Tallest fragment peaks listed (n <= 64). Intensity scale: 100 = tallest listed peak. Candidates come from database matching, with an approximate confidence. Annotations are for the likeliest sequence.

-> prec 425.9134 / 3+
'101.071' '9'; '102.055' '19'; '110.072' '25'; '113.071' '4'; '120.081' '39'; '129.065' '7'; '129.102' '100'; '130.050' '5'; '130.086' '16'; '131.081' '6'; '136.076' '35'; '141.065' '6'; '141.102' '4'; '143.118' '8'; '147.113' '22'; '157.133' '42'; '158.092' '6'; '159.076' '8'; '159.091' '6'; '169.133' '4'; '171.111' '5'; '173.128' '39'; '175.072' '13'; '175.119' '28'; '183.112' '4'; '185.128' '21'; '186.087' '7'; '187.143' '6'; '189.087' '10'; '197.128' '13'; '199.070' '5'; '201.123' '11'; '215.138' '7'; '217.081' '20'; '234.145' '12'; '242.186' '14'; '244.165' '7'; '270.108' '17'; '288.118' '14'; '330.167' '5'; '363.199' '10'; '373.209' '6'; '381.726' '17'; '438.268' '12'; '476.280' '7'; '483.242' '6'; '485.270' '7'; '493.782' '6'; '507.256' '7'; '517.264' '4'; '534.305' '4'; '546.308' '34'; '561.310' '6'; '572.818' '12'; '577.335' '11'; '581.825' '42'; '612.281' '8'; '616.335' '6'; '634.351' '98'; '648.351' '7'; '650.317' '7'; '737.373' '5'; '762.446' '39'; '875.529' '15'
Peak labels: {"634.35": "y6", "581.83": "y11(2+)", "157.13": "a2", "762.45": "y7", "173.13": "int(IS-CO)", "546.31": "y10(2+)", "175.12": "y1", "185.13": "b2", "217.08": "int(SE)", "102.06": "E immonium", "381.73": "y7(2+)", "270.11": "int(ASE-H2O)", "875.53": "y8", "288.12": "int(ASE)", "242.19": "int(LK)", "197.13": "int(TI-H2O)", "438.27": "y8(2+)", "572.82": "y11-H2O(2+)", "577.34": "y5", "201.12": "int(IS)", "189.09": "int(ST)", "363.20": "y3", "159.08": "int(AS)", "476.28": "y4", "244.17": "a3", "215.14": "int(TI)", "493.78": "y9-H2O(2+)", "373.21": "y7-NH3(2+)", "187.14": "int(TI-CO)", "158.09": "y1-NH3", "616.34": "y6-H2O", "141.07": "int(AS-H2O)", "131.08": "int(AS-CO)", "330.17": "int(SEL)", "199.07": "int(SE-H2O)", "183.11": "int(IS-H2O)"}
Possible identities:
1. IASELKGTISTR | near certain
PTMs: none
Chemical formula: C54H98N16O19
Error: -0.8 ppm
Explained intensity: 62%
Backbone bonds with an ion: 9 of 11
Species: Mus musculus
Neutral mass: 1274.718 Da

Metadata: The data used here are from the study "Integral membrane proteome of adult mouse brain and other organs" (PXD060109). Species sampled: Mus musculus. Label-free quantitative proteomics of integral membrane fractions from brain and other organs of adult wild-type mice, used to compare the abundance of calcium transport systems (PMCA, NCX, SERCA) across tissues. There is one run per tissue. Proteolytic enzyme: trypsin.